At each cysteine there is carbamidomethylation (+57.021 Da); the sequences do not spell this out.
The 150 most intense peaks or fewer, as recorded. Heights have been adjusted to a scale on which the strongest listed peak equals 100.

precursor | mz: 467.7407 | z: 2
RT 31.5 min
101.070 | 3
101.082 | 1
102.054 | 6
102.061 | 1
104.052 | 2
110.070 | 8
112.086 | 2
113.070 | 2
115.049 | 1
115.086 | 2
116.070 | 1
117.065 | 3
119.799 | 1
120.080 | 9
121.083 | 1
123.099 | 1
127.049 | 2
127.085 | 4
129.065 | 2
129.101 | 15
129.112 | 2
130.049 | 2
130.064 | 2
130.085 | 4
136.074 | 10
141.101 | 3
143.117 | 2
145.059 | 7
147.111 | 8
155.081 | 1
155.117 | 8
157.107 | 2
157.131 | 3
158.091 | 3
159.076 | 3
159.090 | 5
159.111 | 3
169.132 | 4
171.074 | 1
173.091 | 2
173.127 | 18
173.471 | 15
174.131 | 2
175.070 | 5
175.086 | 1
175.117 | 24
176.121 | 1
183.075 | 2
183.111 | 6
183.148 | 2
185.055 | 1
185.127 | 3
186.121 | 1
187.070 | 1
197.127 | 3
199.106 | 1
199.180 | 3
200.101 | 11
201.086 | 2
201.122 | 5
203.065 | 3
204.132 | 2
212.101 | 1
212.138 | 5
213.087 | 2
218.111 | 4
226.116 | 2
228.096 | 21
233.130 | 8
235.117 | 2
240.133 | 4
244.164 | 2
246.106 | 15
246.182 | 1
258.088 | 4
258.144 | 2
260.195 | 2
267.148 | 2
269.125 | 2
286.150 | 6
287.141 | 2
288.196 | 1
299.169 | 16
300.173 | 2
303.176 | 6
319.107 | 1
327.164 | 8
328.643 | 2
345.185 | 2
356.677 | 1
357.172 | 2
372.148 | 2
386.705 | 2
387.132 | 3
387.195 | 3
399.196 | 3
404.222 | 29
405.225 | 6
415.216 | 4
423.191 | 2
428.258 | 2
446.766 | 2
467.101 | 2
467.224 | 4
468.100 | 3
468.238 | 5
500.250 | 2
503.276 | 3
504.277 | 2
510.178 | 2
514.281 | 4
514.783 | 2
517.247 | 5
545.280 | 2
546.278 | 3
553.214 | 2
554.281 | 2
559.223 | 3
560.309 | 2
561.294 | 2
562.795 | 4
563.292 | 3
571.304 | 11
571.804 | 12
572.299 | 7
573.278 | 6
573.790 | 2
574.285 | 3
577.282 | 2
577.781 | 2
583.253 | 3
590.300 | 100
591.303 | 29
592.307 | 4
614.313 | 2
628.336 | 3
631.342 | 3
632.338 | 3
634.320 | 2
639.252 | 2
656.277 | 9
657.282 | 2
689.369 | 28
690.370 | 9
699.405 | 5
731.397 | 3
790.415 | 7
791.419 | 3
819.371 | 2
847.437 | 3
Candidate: SGTVWTQR
Probability: 99%
Could also be: none close
Formula: C40H63N13O13; Theoretical neutral mass: 933.4668 Da; Precursor error: +0.0 ppm; Cleavages seen: 7 of 7; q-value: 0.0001; Order taken from the database: none
Fragment assignments: 175.117 -> y1 | 303.176 -> y2 | 404.222 -> y3 | 590.300 -> y4 | 689.369 -> y5 | 345.185 -> y5^2 | 790.415 -> y6 | 847.437 -> y7 | 145.059 -> b2 | 246.106 -> b3 | 157.107 -> y1-H2O | 158.091 -> y1-NH3 | 286.150 -> y2-NH3 | 387.195 -> y3-NH3 | 573.278 -> y4-NH3 | 287.141 -> y4-NH3^2 | 386.705 -> y6-H2O^2 | 415.216 -> y7-H2O^2 | 127.049 -> b2-H2O | 228.096 -> b3-H2O | 327.164 -> b4-H2O | 117.065 -> a2 | 218.111 -> a3 | 159.076 -> internal GT | 173.127 -> internal TV-CO | 183.111 -> internal TV-H2O | 201.122 -> internal TV | 240.133 -> internal GTV-H2O | 258.144 -> internal GTV | 101.070 -> Imm-Q | 112.086 -> Imm-R-NH3 | 129.112 -> Imm-R | 159.090 -> Imm-W | 174.131 -> internal TV-CO M+1 | 176.121 -> y1 M+1 | 405.225 -> y3 M+1 | 574.285 -> y4-NH3 M+1 | 591.303 -> y4 M+1 | 592.307 -> y4 M+2 | 690.370 -> y5 M+1 | 791.419 -> y6 M+1

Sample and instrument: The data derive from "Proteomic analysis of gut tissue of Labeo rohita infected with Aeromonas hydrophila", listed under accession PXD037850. Material from Labeo rohita was analysed. Proteomic comparison of intestine tissue of Labeo rohita (rohu) infected with Aeromonas hydrophila versus PBS-injected controls, sampled 48 hours after challenge. Label-free discovery proteomics on four pooled samples per group, with targeted SRM validation. Sample conditions: material: intestine tissue; treatment: vehicle (PBS injection); time: 48 hours post infection. Protease: trypsin. How were the spectra acquired? On Orbitrap Fusion, using HCD.